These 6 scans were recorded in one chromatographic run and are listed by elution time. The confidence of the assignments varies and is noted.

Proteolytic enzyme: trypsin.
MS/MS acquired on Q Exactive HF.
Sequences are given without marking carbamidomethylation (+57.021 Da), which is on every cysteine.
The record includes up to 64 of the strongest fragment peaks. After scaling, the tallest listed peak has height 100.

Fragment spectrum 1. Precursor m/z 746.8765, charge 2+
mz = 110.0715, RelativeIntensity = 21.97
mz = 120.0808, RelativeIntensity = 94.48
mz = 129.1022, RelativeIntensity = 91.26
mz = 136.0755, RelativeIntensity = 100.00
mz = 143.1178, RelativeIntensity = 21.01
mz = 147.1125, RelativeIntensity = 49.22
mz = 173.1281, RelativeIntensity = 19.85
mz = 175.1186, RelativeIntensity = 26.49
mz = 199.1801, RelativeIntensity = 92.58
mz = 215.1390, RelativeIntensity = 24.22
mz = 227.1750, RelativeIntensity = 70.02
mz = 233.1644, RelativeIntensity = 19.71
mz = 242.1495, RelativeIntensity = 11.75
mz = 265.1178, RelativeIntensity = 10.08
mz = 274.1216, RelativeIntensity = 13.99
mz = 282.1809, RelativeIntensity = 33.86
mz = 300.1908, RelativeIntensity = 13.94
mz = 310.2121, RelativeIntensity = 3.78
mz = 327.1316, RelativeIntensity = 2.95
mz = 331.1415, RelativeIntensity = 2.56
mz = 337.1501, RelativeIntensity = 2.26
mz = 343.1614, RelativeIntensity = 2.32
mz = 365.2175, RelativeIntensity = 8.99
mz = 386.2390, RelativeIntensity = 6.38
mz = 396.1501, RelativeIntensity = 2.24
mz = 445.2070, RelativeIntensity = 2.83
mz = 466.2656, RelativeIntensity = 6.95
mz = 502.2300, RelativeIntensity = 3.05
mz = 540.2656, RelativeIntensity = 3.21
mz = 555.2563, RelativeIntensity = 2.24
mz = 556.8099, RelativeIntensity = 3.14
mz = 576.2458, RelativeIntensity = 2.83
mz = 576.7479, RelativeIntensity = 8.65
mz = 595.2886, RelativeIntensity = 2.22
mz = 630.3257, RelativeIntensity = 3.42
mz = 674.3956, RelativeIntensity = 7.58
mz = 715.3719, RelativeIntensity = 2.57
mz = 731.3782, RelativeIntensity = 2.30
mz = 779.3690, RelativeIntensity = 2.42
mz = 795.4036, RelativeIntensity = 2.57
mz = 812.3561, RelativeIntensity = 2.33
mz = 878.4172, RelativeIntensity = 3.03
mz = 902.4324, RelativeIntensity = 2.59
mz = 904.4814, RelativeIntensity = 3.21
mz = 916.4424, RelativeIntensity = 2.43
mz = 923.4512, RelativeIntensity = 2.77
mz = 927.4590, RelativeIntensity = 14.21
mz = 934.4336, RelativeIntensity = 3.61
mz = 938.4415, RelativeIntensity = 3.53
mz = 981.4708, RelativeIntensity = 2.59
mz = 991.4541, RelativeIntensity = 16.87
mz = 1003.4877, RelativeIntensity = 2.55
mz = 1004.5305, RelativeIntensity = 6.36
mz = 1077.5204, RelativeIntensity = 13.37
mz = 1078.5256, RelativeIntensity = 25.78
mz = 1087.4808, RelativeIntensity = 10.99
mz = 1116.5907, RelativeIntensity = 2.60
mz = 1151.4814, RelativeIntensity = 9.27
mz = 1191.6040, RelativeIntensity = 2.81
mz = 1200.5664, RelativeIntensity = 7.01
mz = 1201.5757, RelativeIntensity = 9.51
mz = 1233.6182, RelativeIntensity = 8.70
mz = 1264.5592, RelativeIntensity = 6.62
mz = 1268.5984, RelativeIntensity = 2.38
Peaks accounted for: 147.1125 is y_1 +K, 365.2175 is y_3 +FA, 466.2656 is y_4 +T, 934.4336 is y_8, 991.4541 is y_9 +G, 1151.4814 is y_10 +C, 576.2458 is y_10^2, 1264.5592 is y_11 +L, 227.1750 is b_2 +LI, 129.1022 is y_1-H2O, 927.4590 is y_9-CH4SO, 1087.4808 is y_10-CH4SO, 1200.5664 is y_11-CH4SO, 199.1801 is a_2, 265.1178 is int. TY, 274.1216 is int. LC, 331.1415 is int. LCG, 120.0808 is F immonium, 136.0755 is Y immonium, 576.7479 is y_10^2+i, 1201.5757 is y_11-CH4SO+i
Call: LILCGGM[Oxidation]TYTFAK as its M+2 isotope (confidence 99%)
Molecular formula: C67H107N15O19S2 | Share of listed intensity explained: 65% | Bonds covered: 7 of 12 | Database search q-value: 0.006 | Neutral mass: 1491.738 Da (M+2 peak)

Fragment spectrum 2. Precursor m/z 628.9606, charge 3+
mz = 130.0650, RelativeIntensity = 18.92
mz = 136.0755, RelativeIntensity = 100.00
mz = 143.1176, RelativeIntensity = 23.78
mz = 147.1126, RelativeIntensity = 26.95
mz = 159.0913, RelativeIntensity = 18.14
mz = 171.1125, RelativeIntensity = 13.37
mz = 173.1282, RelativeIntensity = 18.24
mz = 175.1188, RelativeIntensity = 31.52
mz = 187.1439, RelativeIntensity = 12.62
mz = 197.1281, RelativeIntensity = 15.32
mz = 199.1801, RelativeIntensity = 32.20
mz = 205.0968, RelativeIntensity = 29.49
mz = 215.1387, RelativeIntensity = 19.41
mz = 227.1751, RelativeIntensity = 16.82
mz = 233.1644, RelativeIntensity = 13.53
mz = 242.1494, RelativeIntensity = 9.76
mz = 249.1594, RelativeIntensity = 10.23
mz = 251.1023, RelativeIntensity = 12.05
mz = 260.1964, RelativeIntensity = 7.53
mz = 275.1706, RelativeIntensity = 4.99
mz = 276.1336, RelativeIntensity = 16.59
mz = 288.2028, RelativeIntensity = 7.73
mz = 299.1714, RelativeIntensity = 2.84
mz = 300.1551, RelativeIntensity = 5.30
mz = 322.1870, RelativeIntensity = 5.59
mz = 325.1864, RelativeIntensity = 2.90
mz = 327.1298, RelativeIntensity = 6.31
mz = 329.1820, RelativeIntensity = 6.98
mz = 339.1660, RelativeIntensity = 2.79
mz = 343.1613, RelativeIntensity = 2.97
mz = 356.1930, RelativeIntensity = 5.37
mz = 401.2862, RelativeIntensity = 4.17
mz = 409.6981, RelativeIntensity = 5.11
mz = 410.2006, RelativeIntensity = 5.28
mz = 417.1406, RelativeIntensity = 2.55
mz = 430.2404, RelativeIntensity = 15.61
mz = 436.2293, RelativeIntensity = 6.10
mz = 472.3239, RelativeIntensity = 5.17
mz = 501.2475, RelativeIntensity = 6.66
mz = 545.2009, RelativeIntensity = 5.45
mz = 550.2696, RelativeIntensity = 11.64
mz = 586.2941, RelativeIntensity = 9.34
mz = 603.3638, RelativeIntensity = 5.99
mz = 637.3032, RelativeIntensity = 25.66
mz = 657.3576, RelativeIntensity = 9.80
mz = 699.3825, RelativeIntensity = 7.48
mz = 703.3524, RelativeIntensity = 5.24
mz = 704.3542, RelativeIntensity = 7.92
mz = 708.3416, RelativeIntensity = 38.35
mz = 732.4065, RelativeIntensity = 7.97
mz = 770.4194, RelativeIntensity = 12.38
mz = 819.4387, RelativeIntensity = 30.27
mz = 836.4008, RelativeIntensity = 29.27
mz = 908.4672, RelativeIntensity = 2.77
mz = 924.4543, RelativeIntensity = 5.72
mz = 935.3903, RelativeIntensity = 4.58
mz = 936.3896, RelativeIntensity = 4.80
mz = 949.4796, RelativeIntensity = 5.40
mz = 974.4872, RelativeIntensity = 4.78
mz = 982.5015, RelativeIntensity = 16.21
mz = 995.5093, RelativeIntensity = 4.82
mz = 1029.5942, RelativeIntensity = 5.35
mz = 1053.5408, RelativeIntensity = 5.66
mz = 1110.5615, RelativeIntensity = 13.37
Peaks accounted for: 175.1188 is y_1 +R, 322.1870 is y_2 +F, 436.2293 is y_3 +N, 550.2696 is y_4 +N, 637.3032 is y_5 +S, 708.3416 is y_6 +A, 836.4008 is y_7 +Q, 949.4796 is y_8 +L, 356.1930 is b_3 +LNQ, 935.3903 is b_7, 409.6981 is y_7-H2O^2, 339.1660 is b_3-NH3, 417.1406 is int. DWD, 545.2009 is int. QDWD, 136.0755 is Y immonium, 159.0913 is W immonium, 410.2006 is y_7-H2O^2+i, 936.3896 is b_7+i
Call: LNQDWDYLQASNNFR as its M+1 isotope (confidence 50%); or INQDWDYLQASNNFR as its M+1 isotope (confidence 50%)
Mass alone cannot separate the I and L versions.
Neutral mass: 1883.860 Da (M+1 peak)

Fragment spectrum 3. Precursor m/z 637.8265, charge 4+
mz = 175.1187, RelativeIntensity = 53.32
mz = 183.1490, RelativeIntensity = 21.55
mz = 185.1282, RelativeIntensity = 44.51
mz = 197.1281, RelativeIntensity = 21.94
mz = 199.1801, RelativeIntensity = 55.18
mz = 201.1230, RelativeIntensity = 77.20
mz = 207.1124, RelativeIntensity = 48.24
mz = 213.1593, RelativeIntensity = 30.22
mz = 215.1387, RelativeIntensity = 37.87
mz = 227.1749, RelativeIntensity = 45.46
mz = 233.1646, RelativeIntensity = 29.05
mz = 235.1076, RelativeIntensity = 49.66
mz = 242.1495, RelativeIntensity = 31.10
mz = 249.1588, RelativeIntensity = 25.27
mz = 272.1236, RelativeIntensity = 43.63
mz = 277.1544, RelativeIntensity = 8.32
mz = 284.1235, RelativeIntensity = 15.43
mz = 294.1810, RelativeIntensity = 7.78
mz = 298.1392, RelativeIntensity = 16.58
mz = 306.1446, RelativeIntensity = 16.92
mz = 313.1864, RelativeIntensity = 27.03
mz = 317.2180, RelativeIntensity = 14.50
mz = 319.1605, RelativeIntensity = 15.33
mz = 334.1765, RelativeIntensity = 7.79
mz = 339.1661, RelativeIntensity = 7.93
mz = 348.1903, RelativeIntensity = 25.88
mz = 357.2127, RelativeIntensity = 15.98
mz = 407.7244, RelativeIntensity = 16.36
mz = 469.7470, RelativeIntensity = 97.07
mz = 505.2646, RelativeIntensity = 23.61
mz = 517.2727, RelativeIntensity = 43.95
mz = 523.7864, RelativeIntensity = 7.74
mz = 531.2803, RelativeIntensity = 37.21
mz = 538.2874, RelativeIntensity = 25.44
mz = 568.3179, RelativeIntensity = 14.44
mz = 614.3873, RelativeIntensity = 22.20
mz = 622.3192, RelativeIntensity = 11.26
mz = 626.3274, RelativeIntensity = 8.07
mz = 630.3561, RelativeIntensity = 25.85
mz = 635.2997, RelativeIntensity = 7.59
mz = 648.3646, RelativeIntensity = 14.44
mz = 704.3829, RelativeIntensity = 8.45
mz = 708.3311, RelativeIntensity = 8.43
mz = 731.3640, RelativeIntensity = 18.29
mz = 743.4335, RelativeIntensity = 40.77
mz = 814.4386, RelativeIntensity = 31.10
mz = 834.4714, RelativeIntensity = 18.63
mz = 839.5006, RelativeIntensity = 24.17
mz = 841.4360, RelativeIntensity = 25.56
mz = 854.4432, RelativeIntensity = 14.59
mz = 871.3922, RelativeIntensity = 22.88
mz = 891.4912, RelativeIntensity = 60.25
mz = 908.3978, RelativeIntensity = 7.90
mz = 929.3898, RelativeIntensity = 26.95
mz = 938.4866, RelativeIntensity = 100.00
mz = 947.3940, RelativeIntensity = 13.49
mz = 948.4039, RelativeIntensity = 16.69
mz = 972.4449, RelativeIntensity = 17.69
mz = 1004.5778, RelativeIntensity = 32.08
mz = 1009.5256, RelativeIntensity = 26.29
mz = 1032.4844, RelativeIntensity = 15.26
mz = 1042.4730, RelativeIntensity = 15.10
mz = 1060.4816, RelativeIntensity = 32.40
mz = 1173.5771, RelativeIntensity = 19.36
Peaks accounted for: 317.2180 is y_3 +GLK, 568.3179 is y_5 +NH, 841.4360 is y_7 +CI, 938.4866 is y_8 +P, 469.7470 is y_8^2, 1009.5256 is y_9 +A, 505.2646 is y_9^2, 622.3192 is y_11^2 +AY, 947.3940 is b_9-H2O, 1060.4816 is b_10-H2O, 1173.5771 is b_11-H2O, 272.1236 is int. AEA, 306.1446 is int. AYA, 348.1903 is int. IAY, 948.4039 is b_9-H2O+i
Call: EAEAWHGPSIIIAYAPCINHGLK as its M+1 isotope (confidence 90%)
Molecular formula: C116H175N31O32S | Share of listed intensity explained: 28% | Bonds covered: 6 of 22 | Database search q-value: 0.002 | Neutral mass: 2547.277 Da (M+1 peak)

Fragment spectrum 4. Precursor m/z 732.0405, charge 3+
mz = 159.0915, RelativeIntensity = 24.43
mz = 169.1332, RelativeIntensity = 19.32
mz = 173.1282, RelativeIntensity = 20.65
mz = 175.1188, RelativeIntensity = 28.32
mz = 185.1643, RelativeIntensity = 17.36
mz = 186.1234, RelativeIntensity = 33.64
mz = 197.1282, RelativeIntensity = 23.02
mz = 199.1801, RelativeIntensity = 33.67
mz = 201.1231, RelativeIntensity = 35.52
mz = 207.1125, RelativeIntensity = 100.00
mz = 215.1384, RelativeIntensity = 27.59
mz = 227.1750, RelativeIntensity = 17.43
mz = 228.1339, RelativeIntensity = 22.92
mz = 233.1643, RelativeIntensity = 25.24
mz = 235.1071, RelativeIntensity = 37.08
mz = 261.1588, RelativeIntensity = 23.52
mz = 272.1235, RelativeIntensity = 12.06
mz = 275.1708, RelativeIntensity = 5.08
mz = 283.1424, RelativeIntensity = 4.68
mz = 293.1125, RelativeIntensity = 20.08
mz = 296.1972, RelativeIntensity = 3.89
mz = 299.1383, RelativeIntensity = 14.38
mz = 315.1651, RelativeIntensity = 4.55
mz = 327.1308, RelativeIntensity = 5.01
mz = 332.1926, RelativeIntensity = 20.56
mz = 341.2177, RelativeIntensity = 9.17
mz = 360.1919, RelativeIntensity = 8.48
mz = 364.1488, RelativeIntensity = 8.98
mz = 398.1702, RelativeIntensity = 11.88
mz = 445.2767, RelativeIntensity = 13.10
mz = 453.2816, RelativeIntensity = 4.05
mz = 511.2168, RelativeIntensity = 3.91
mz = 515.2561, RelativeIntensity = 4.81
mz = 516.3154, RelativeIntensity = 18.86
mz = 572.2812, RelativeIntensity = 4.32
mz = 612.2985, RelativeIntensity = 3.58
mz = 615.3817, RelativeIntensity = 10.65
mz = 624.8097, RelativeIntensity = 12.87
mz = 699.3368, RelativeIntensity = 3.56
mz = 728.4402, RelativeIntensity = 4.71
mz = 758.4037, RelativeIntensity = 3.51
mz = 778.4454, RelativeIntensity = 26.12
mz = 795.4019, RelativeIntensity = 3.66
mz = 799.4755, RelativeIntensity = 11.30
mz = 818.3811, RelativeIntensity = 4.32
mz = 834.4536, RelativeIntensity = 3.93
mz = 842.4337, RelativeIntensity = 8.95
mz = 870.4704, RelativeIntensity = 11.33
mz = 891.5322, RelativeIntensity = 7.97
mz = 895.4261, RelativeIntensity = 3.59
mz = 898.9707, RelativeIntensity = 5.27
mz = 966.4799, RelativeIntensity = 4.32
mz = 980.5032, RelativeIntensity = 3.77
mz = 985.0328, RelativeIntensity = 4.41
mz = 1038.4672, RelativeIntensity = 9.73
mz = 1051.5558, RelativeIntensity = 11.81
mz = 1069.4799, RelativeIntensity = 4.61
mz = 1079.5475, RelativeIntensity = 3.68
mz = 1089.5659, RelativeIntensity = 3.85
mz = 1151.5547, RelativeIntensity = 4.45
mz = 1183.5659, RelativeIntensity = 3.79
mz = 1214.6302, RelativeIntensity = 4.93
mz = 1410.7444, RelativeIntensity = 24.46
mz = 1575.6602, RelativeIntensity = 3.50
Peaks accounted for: 275.1708 is y_2 +QK, 332.1926 is y_3 +G, 445.2767 is y_4 +I, 516.3154 is y_5 +A, 615.3817 is y_6 +V, 778.4454 is y_7 +Y, 891.5322 is y_8 +I, 1051.5558 is y_9 +C, 1214.6302 is y_10 +Y, 1410.7444 is y_12 +PV, 235.1071 is b_2 +SF, 398.1702 is b_3 +Y, 315.1651 is y_3-NH3, 699.3368 is b_12-H2O^2, 207.1125 is a_2, 341.2177 is int. VAIG, 360.1919 is int. PVY, 364.1488 is int. YEA, 511.2168 is int. FYEA
Call: SFYEAGKPVYCIYVAIGQK as its M+1 isotope (confidence 99%)
Molecular formula: C103H153N23O28S | Share of listed intensity explained: 38% | Bonds covered: 12 of 18 | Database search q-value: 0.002 | Neutral mass: 2193.100 Da (M+1 peak)

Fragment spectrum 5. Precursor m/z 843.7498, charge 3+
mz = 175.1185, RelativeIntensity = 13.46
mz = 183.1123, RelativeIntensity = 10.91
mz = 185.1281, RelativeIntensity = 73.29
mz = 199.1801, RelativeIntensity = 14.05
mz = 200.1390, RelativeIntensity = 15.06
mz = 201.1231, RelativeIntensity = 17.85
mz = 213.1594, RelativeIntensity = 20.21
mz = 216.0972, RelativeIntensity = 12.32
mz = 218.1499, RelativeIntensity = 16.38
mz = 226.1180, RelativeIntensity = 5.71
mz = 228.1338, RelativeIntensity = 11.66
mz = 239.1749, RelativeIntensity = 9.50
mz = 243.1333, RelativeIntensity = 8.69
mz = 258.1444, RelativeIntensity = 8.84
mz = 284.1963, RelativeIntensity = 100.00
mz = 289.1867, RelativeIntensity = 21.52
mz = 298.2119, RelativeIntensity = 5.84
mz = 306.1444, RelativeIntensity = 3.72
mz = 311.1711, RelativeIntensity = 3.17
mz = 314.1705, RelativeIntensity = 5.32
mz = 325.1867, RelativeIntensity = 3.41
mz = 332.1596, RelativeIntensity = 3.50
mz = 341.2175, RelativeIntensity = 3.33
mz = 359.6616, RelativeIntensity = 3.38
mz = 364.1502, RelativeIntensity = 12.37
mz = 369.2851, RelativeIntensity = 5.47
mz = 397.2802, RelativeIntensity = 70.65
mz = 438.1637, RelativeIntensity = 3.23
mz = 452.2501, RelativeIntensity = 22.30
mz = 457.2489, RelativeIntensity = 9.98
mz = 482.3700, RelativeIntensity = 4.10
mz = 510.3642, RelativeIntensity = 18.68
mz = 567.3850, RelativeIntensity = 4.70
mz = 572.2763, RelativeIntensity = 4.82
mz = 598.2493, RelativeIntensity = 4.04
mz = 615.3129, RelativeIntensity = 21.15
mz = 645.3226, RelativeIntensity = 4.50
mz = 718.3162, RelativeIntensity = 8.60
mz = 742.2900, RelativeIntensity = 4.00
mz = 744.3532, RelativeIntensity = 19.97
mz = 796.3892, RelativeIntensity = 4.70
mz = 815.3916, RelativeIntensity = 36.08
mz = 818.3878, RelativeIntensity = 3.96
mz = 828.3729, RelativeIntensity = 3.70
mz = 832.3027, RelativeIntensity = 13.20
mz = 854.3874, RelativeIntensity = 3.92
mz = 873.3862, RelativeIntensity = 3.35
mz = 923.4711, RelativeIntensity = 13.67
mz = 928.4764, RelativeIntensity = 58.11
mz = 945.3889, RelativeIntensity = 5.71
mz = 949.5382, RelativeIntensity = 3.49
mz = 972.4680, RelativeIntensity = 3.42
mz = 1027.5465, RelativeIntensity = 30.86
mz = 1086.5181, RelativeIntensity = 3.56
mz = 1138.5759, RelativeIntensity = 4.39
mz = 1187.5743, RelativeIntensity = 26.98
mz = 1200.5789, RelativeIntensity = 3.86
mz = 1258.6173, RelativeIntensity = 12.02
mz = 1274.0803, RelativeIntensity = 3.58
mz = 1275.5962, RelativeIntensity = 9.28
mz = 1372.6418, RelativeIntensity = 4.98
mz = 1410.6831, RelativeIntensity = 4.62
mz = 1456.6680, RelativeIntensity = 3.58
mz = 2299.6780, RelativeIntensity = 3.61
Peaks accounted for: 218.1499 is y_2 +AK, 289.1867 is y_3 +A, 452.2501 is y_4 +Y, 615.3129 is y_5 +Y, 744.3532 is y_6 +E, 815.3916 is y_7 +A, 928.4764 is y_8 +L, 1027.5465 is y_9 +V, 1187.5743 is y_10 +C, 1258.6173 is y_11 +A, 185.1281 is b_2 +AI, 284.1963 is b_3 +V, 397.2802 is b_4 +I, 510.3642 is b_5 +I, 567.3850 is b_6 +G, 200.1390 is y_2-H2O, 201.1231 is y_2-NH3, 1456.6680 is y_13-NH3, 1138.5759 is b_12-H2O, 369.2851 is a_4, 482.3700 is a_5, 213.1594 is int. IV, 216.0972 is int. NT, 228.1338 is int. IGG, 306.1444 is int. YAA, 314.1705 is int. LAE, 341.2175 is int. IIGG, 364.1502 is int. AEY
Call: AIVIIGGDDSNTNACVLAEYYAAK as its M+1 isotope (confidence 98%)
Molecular formula: C110H174N28O38S | Share of listed intensity explained: 75% | Bonds covered: 15 of 23 | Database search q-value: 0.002 | Neutral mass: 2528.228 Da (M+1 peak)

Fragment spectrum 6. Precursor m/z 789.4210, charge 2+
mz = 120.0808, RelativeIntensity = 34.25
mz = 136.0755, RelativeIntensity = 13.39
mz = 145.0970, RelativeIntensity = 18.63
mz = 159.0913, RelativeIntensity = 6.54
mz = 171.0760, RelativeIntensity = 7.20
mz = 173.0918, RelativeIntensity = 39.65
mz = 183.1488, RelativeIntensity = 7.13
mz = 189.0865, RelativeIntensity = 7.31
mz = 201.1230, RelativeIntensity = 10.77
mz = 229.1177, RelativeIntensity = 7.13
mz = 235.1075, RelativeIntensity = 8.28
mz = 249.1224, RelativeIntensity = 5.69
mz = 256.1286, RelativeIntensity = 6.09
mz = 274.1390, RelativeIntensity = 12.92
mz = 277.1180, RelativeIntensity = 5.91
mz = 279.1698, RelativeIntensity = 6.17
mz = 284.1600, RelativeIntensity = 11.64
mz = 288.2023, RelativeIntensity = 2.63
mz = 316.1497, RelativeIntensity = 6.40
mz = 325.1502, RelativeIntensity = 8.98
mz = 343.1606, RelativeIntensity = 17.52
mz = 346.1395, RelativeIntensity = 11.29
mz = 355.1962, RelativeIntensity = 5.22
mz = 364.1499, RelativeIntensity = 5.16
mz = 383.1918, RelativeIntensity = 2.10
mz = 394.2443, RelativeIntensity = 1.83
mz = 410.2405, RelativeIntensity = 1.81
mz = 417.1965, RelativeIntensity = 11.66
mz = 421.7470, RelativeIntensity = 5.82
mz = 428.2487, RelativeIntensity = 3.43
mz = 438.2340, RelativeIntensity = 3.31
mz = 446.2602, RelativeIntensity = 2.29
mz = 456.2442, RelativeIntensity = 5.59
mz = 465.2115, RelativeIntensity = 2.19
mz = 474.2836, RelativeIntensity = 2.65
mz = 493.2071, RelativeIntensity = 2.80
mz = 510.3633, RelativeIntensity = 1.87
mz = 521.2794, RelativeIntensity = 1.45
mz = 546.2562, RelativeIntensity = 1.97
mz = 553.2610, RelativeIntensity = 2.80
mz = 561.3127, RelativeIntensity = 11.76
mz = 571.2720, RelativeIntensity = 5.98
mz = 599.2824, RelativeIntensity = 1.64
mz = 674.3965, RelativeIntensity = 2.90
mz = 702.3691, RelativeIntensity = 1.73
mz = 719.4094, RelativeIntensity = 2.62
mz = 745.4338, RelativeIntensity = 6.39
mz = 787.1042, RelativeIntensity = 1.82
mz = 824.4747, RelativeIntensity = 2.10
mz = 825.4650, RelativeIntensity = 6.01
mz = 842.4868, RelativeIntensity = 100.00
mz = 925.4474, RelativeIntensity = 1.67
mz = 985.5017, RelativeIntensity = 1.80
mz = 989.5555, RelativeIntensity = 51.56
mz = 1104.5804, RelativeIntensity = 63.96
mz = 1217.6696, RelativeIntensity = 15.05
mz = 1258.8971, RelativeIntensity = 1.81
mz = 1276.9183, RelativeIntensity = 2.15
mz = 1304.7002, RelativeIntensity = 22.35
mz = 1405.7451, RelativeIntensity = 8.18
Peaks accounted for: 288.2023 is y_2 +LR, 474.2836 is y_3 +W, 561.3127 is y_4 +S, 674.3965 is y_5 +L, 745.4338 is y_6 +A, 842.4868 is y_7 +P, 421.7470 is y_7^2, 989.5555 is y_8 +F, 1104.5804 is y_9 +D, 1217.6696 is y_10 +L, 1304.7002 is y_11 +S, 1405.7451 is y_12 +T, 173.0918 is b_2 +TA, 274.1390 is b_3 +T, 824.4747 is y_7-H2O, 825.4650 is y_7-NH3, 256.1286 is b_3-H2O, 343.1606 is b_4-H2O, 456.2442 is b_5-H2O, 571.2720 is b_6-H2O, 145.0970 is a_2, 171.0760 is int. TS-H2O, 189.0865 is int. TS, 201.1230 is int. SL, 229.1177 is int. LD, 316.1497 is int. SLD, 417.1965 is int. TSLD, 120.0808 is F immonium, 159.0913 is W immonium
Call: TATSLDFPALSWLR (confidence 99%)
Molecular formula: C73H112N18O21 | Share of listed intensity explained: 79% | Bonds covered: 11 of 13 | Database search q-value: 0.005 | Neutral mass: 1576.827 Da